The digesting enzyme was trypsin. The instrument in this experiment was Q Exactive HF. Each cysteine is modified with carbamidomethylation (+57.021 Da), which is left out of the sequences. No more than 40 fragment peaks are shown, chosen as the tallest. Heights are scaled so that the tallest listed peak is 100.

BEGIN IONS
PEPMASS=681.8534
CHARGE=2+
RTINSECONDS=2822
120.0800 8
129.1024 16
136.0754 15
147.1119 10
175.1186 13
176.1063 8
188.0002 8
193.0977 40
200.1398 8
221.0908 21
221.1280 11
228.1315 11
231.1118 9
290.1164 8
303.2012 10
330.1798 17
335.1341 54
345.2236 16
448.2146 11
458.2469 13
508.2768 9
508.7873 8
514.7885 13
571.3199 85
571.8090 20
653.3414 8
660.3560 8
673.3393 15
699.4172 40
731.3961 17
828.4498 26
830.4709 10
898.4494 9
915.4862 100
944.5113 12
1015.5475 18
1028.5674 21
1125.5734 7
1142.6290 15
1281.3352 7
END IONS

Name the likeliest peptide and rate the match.
1) GYNLSEKPEGIR - secure, 99%

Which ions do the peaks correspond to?
175.1186	y1
345.2236	y3
571.3199	y5
699.4172	y6
828.4498	y7
915.4862	y8
458.2469	y8^2+
1028.5674	y9
514.7885	y9^2+
571.8090	y10^2+
653.3414	y11^2+
221.0908	b2
335.1341	b3
448.2146	b4
898.4494	y8-NH3
1125.5734	y10-NH3
193.0977	a2
673.3393	prec-NH3^2+
200.1398	int. NL-CO
228.1315	int. NL
136.0754	immonium Y

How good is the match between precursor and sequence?
The computed m/z is 681.8542; the error is therefore -1.2 ppm.

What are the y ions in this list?
y1, y3, y5, y6, y7, y8, y9, y10 and y11.